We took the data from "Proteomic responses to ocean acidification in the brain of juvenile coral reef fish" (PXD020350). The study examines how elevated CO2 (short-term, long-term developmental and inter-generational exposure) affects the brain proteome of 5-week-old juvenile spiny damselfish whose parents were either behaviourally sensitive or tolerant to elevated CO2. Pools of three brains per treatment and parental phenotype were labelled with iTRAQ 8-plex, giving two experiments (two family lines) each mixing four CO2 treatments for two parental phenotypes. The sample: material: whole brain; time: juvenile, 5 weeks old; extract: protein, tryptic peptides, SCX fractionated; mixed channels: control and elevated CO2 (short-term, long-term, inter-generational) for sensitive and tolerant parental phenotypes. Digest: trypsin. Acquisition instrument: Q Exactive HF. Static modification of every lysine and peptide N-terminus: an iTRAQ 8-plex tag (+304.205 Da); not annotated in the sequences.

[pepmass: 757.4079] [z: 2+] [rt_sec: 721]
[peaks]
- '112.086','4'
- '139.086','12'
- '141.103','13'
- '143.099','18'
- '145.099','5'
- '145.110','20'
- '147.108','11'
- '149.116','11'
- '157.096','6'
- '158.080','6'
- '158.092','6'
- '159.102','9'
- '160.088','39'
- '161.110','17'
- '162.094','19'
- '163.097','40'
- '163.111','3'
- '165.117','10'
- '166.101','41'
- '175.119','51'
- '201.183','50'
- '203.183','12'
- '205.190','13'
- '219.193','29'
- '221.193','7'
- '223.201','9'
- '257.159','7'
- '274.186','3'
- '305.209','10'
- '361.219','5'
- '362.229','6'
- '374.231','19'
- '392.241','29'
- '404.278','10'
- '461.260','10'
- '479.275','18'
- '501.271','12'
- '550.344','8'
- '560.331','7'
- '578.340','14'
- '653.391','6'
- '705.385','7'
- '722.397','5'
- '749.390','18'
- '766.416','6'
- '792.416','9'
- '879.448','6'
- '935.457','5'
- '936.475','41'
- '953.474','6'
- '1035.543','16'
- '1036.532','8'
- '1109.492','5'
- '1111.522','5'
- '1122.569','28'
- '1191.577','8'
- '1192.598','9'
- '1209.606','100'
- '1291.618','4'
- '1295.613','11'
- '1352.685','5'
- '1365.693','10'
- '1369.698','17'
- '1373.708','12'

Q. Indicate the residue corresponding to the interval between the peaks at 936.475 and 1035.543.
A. Between the peaks lies a gap of 99.068, matching valine (V), for which the residue mass is 99.068.

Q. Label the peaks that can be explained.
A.
175.119: y1 +R
274.186: y2 +V
361.219: y3 +S
705.385: y7
792.416: y8 +S
879.448: y9 +S
936.475: y10 +G
1035.543: y11 +V
1122.569: y12 +S
392.241: b1 +S
479.275: b2 +S
578.340: b3 +V
722.397: b5 +GS
953.474: b8 +SGS
158.092: y1-NH3
257.159: y2-NH3
461.260: b2-H2O
560.331: b3-H2O
935.457: b8-H2O
550.344: a3
112.086: imm(R-NH3)
305.209: tag ion

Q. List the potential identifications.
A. SSVGSSGSVTSVR
Confidence: 0.99

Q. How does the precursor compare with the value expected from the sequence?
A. Against the calculated m/z of 757.4098, the error is -2.5 ppm.

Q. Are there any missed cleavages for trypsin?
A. Missed cleavages: none.

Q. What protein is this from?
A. Caskin-2 (A0A3Q1FDP7), residues 437 to 449; it is shared, with other genes numbering 4.